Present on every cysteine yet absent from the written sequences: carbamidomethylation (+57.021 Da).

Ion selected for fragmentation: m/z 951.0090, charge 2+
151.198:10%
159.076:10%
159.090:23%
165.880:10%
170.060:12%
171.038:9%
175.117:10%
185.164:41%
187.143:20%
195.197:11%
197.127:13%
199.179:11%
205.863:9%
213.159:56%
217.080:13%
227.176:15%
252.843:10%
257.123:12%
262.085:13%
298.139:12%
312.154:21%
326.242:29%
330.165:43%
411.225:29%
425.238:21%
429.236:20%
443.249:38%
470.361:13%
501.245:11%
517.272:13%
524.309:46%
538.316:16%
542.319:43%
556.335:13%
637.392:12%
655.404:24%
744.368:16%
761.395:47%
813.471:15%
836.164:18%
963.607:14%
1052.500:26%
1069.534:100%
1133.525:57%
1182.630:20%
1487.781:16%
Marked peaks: 517.272 = y5 | 761.395 = y7 +PF | 1133.525 = y11 | 213.159 = b2 +VL | 326.242 = b3 +L | 542.319 = b5 +SE | 655.404 = b6 +I | 744.368 = y7-NH3 | 1182.630 = y12-CH4SO | 524.309 = b5-H2O | 637.392 = b6-H2O | 185.164 = a2 | 257.123 = internal ANA | 312.154 = internal LSE-H2O | 330.165 = internal LSE | 443.249 = internal LLSE | 501.245 = internal PFANA
Match: VLLSEILPAGM[Oxidation]PFANANK
Estimated confidence: probable
Mods: oxidation on M11
Precursor mass error: -4.9 ppm

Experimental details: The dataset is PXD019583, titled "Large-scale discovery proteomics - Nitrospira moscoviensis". Organism of origin: Nitrospira moscoviensis. The sample: run type: fraction series; strain: M-1; genome: NZ_CP011801.1; material: cells; medium: NOB mineral salts medium with nitrite; setting: membrane bioreactor, steady state; extract: soluble protein fraction, high pH reversed-phase fractionated; fraction: high pH fraction 8. Proteins were digested with trypsin. The measurements were made on Q Exactive.